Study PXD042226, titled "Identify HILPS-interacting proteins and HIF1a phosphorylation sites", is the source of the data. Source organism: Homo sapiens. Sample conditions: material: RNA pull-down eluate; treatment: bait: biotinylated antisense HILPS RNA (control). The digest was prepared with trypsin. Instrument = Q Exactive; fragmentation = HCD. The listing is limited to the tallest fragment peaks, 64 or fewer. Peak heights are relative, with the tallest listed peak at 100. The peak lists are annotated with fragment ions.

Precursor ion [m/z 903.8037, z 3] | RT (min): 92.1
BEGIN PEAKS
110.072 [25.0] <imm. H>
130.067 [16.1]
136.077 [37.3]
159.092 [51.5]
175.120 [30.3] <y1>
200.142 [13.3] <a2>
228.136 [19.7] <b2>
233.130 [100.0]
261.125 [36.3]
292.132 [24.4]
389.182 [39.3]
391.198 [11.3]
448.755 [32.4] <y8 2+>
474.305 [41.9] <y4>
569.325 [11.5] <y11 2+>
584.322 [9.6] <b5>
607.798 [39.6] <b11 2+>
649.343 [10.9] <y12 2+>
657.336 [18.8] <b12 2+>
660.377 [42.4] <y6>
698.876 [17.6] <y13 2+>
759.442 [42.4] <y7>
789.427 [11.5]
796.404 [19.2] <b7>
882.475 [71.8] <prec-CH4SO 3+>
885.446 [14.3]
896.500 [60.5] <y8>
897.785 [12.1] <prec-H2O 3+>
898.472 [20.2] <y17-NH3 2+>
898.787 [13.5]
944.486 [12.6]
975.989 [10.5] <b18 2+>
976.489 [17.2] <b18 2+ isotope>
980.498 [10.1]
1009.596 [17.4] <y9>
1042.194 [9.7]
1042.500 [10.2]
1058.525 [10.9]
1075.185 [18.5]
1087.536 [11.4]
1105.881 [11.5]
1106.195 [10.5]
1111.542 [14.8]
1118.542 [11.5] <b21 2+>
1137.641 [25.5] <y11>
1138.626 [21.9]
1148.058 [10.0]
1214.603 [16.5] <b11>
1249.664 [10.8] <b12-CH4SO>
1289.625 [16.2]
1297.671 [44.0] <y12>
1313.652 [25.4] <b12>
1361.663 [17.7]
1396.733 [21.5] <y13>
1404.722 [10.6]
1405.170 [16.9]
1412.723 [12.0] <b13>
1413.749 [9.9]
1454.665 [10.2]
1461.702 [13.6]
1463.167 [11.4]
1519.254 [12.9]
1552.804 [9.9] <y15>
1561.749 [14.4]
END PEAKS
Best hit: VQAERPDTM[+15.9949]LGVVC[+57.0215]GALHVADVSLR
Confidence: 99%
Chemical formula: C114H193N35O37S2
Calculated monoisotopic mass: 2708.3738 Da
Precursor error: +5.7 ppm
Matched intensity: 54%
Protein match: Acetyl-CoA carboxylase 1 (ACACA, Q13085)
Residues: 621-645
Species: Homo sapiens